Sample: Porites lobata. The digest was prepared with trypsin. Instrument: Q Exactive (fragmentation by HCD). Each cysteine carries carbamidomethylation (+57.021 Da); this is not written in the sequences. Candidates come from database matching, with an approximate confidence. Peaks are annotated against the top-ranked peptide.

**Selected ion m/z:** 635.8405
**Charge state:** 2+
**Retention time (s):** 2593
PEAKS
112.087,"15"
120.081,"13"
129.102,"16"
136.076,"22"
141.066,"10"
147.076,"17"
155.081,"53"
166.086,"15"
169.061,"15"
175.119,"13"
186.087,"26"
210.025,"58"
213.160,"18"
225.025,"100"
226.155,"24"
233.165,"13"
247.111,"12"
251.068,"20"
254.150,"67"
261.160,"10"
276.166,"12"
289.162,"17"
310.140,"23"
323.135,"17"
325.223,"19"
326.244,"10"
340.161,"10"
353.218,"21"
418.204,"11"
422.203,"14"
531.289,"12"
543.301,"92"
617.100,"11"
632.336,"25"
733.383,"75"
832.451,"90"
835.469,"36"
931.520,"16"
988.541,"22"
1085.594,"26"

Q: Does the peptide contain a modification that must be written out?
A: No, there is none to report.

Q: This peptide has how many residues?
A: Residue count: 12.

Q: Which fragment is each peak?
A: 175.119 y1, 289.162 y2, 418.204 y3, 531.289 y4, 632.336 y5, 733.383 y6, 832.451 y7, 931.520 y8, 988.541 y9, 1085.594 y10, 543.301 y10^2, 186.087 b2, 340.161 b4, 169.061 b2-NH3, 323.135 b4-NH3, 422.203 b5-NH3, 835.469 b9-H2O, 155.081 internal PG, 254.150 internal PGV, 353.218 internal PGVV, 112.087 imm(R-NH3)

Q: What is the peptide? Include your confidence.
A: ANPGVVTTLENR (prob. 0.99)

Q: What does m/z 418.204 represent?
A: At m/z 418.204: y3, corresponding to the last 3 residues (ENR), charge 1+.

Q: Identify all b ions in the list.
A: b2 and b4.

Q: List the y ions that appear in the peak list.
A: y1, y2, y3, y4, y5, y6, y7, y8, y9 and y10.

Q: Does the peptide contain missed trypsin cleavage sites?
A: Missed sites: 0.